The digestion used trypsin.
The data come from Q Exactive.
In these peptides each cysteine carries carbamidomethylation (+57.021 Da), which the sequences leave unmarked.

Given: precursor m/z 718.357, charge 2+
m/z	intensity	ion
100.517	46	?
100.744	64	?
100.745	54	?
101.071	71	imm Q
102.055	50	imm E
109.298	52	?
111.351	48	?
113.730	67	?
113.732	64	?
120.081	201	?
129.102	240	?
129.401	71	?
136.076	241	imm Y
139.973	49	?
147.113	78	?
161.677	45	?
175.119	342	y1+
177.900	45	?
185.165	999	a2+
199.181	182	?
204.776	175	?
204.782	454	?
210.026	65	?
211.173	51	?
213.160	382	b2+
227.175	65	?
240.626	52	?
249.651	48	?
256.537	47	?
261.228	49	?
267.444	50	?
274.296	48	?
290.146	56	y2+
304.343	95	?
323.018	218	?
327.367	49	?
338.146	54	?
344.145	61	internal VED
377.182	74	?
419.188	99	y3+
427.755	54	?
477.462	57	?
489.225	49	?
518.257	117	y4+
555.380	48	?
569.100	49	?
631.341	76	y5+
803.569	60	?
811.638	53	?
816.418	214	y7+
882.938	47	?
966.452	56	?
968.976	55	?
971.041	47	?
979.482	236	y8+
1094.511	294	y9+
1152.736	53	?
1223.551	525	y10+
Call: IVEDYGQIVEDR (confidence 99%)
PTMs: none
Monoisotopic mass: 1434.6991 Da
Matched intensity: 52%
Residues the ladder does not order: I1-V2, G6-Q7